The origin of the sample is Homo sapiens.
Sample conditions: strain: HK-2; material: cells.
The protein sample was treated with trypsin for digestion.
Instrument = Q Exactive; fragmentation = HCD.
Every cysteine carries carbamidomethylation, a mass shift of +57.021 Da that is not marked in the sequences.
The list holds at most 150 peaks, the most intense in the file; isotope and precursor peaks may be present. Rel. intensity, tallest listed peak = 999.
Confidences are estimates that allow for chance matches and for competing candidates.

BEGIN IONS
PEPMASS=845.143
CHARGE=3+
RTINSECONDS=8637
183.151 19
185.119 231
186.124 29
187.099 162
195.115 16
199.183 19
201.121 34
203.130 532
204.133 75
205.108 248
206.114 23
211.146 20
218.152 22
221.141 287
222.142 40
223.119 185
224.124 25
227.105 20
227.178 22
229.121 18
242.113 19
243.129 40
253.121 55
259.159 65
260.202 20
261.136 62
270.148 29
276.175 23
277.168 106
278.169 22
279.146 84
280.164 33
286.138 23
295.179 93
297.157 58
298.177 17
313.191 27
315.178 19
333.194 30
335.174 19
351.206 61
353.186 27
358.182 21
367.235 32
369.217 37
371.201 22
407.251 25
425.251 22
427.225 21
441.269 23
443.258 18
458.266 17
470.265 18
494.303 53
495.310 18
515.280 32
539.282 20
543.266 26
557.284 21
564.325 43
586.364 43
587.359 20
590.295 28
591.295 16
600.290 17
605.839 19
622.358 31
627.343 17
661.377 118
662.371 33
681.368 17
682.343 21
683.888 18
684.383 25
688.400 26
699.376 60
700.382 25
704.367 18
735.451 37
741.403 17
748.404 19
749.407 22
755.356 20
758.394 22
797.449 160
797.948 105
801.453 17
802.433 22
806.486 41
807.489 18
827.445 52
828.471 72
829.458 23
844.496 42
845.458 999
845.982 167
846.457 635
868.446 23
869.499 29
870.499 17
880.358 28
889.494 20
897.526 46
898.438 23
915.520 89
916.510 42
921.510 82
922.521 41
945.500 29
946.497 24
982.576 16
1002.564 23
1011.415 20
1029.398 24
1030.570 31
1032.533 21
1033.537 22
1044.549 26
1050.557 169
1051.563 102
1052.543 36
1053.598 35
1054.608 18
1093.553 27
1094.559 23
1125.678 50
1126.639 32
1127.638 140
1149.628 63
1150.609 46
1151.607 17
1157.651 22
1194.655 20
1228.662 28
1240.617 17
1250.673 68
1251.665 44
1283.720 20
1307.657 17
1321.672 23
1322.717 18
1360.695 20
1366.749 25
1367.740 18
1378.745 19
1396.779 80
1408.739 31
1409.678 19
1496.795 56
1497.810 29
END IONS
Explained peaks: 260.202: y2 | 494.303: y4 | 622.358: y5 | 735.451: y6 | 806.486: y7 | 921.510: y8 | 1050.557: y9 | 1149.628: y10 | 1250.673: y11 | 1408.739: y13 | 802.433: y23^3+ | 586.364: b6 | 915.520: b9 | 458.266: b9^2+ | 1125.678: b11 | 1283.720: b13 | 1032.533: y9-18 | 1033.537: y9-17 | 1194.655: y23-17^2+ | 897.526: b9-18 | 1366.749: b14-18 | 683.888: b14-18^2+ | 684.383: b14-17^2+ | 495.310: y4 iso1 | 807.489: y7 iso1 | 922.521: y8 iso1 | 1051.563: y9 iso1
Proposed sequence: KTATALLESPLSATVEDALQSFLK (confident, 99%)
Modified residues: none | Chemical formula: C113H189N27O38 | Cleavages seen: 13 of 23 | Protein: Regulator of microtubule dynamics protein 3 (RMDN3, Q96TC7) | Position in protein: 385-408 | Organism: Homo sapiens | Precursor neutral mass: 2532.407 Da | Order taken from the database: T2-L6, L7-S9, P10-L11, S12-A13, S21-F22, L23-K24